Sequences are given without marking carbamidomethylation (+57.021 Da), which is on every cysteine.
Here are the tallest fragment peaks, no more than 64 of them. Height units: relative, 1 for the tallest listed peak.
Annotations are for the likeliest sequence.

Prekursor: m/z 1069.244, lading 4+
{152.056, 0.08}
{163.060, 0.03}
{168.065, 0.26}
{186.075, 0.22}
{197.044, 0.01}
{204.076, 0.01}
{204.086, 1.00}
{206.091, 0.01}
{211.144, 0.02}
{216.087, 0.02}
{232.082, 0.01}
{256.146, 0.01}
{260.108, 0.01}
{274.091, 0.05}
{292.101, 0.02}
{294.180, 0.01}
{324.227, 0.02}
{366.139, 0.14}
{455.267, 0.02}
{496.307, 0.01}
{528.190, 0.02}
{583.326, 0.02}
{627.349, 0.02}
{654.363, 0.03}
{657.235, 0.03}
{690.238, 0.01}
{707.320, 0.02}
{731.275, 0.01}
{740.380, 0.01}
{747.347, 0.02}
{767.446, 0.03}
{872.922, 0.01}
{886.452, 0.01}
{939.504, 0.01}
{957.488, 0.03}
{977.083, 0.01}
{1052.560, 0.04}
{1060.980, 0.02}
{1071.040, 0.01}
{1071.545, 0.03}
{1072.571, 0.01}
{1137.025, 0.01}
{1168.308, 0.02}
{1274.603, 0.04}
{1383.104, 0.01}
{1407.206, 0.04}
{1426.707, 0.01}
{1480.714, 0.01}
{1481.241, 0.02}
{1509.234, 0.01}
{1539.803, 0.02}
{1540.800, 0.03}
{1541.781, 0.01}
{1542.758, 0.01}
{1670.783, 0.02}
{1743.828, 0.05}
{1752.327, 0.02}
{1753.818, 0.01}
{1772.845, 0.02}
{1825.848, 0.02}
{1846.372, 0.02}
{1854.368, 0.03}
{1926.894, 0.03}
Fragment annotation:
m/z 1071.545: y10
m/z 627.349: b6
m/z 886.452: b8
m/z 957.488: b9
m/z 1426.707: b14
m/z 1539.803: b15
m/z 740.380: b7-H2O
m/z 1052.560: b10-H2O
m/z 168.065: oxonium HexNAc-2H2O
m/z 186.075: oxonium HexNAc-H2O
m/z 204.086: oxonium HexNAc
m/z 366.139: oxonium HexHexNAc
m/z 528.190: oxonium Hex2HexNAc
m/z 1407.206: Y1²⁺
m/z 1670.783: Y4²⁺
m/z 211.144: int(PL)
m/z 260.108: int(MQ)
m/z 324.227: int(PLL)
m/z 455.267: int(PLLM)
m/z 583.326: int(PLLMQ)
m/z 654.363: int(PLLMQA)
m/z 1540.800: b15 isotope
Interpretation: MATPLLMQALPMGALPQGPMQNATK plus an N-glycan near 1664 Da; its composition is open
Match probability: 90%
Precursor neutral mass: 4272.947 Da

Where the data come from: Proteins were cut into peptides with trypsin. Fragmentation was carried out by HCD.